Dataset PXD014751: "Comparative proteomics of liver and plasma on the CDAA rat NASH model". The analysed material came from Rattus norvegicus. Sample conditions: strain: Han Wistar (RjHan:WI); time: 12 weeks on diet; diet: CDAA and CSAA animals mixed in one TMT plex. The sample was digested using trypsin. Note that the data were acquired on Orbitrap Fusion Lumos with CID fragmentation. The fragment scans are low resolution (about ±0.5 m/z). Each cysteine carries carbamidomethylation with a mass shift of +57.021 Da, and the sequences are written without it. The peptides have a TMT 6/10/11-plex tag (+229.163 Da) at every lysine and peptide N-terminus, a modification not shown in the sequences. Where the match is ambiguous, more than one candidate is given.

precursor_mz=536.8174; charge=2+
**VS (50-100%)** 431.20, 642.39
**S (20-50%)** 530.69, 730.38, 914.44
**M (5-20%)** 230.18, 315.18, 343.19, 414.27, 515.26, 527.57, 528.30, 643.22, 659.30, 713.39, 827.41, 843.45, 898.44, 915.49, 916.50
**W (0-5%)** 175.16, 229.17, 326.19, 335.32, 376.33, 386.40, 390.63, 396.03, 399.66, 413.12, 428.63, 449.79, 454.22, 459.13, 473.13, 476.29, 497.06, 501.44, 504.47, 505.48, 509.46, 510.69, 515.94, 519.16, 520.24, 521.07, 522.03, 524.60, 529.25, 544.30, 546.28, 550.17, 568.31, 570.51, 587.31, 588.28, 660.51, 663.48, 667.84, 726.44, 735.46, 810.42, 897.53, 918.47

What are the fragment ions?
- y1 +R, 175.16
- y4 +ANA, 431.20
- y5 +D, 546.28
- y6 +I, 659.30
- y7 +A, 730.38
- b1 +L, 343.19
- b2 +A, 414.27
- b4 +ID, 642.39
- b5 +A, 713.39
- b6 +N, 827.41
- b7 +A, 898.44
- y2-NH3, 229.17
- b3-H2O, 509.46
- a1, 315.18
- b4 M+1, 643.22

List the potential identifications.
LAIDANAR (confidence 0.99)

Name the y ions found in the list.
y1, y4, y5, y6 and y7.

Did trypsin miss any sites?
No, none.

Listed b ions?
b1, b2, b4, b5, b6 and b7.